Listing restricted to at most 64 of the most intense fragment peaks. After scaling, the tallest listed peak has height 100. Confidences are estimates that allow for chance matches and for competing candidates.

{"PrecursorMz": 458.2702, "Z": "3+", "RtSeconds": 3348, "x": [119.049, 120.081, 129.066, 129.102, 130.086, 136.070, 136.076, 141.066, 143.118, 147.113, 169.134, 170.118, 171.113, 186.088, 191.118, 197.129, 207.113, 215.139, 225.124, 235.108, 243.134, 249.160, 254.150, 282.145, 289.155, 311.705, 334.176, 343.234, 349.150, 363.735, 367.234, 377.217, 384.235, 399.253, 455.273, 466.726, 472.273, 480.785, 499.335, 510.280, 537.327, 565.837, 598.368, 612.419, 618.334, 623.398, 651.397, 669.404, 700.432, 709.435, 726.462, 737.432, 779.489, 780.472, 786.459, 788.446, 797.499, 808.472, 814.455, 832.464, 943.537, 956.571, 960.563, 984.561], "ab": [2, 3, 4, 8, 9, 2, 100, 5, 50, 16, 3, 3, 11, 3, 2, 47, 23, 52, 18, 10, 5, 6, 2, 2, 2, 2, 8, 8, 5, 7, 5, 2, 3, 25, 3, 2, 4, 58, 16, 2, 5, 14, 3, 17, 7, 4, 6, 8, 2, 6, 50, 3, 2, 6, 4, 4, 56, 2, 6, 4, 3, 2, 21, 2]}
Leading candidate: ELGLYANIRPVK
Certainty: 0.99
Mods: none | Theoretical neutral mass: 1371.7874 Da | Share of listed intensity explained: 87% | Cleavages seen: 9 of 11 | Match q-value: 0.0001 | Neutral mass: 1371.789 Da | Stretches of unproven order: E1-L2, P10-V11
What each peak is: imm(Y) 136.076, y8 2+ 480.785, y7 797.499, a2 215.139, internal LG-CO 143.118, y6 726.462, internal PV 197.129, y7 2+ 399.253, internal YA-CO 207.113, y8 960.563, b2-H2O 225.124, y5 612.419, y4 499.335, y1 147.113, y10 2+ 565.837, internal LG 171.113, internal YA 235.108, y1-NH3 130.086, y3 343.234, internal GLY 334.176, y1-H2O 129.102, y6 2+ 363.735, y7-NH3 780.472, y6-NH3 709.435, y9 2+ 537.327, b2 243.134, internal YAN 349.150, y8-NH3 2+ 472.273, internal ANIR 455.273, internal NIR 384.235, internal AN 186.088, y8-NH3 943.537, internal PV-CO 169.134, b3-H2O 282.145

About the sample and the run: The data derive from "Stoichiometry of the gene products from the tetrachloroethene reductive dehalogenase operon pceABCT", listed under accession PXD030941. Source species: Dehalobacter restrictus. Sonication lysis, ultracentrifugation into soluble and membrane fractions, RapiGest, reduction/alkylation, Trypsin/LysC digestion, C18 stage tip; nanoLC C18 150 min gradient on Orbitrap Exploris 480, DDA top10 HCD. Digestion of the proteins employed trypsin. Instrument: Orbitrap Exploris 480; fragmentation: HCD.